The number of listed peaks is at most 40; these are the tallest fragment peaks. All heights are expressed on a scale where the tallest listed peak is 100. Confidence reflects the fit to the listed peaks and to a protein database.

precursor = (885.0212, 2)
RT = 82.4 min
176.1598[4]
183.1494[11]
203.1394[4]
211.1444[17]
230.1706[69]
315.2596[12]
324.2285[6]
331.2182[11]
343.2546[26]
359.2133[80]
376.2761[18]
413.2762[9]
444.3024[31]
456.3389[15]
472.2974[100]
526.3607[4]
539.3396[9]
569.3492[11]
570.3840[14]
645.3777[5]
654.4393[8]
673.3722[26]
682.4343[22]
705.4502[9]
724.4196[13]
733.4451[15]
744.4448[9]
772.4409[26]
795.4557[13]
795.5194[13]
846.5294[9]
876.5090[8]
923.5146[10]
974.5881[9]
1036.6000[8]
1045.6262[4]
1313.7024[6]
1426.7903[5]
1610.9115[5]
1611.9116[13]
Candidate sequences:
- (tmt)-LLNYLQAGQYK(tmt): 0.99
Modified residues: a TMT 6/10/11-plex tag on the N-terminus and a TMT 6/10/11-plex tag on K11 | Molecular formula: C77[13C]8H135N17[15N]2O21 | Theoretical neutral mass: 1768.0289 Da | Precursor mass error: -0.6 ppm | Cleavages seen: 9 of 10 | Neutral mass: 1768.028 Da | Order taken from the database: G8-Q9
Peak assignments:
230.1706 intact tag
315.2596 a1+
343.2546 b1+
376.2761 y1+
456.3389 b2+
539.3396 y2+
570.3840 b3+
705.4502 a4+
724.4196 y4+
733.4451 b4+
795.4557 y5+
846.5294 b5+
876.5090 parent-NH3++
923.5146 y6+
974.5881 b6+
1036.6000 y7+
1045.6262 b7+
1313.7024 y9+
1426.7903 y10+

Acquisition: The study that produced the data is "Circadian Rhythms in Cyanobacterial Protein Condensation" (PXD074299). Organism: Synechococcus elongatus PCC 7942 = FACHB-805. Conditions of this sample: strain: PCC 7942; time: dusk; extract: insoluble pellet fraction. Digestion: trypsin. Mass spectrometer: Orbitrap Fusion Lumos. Fragmentation method: HCD.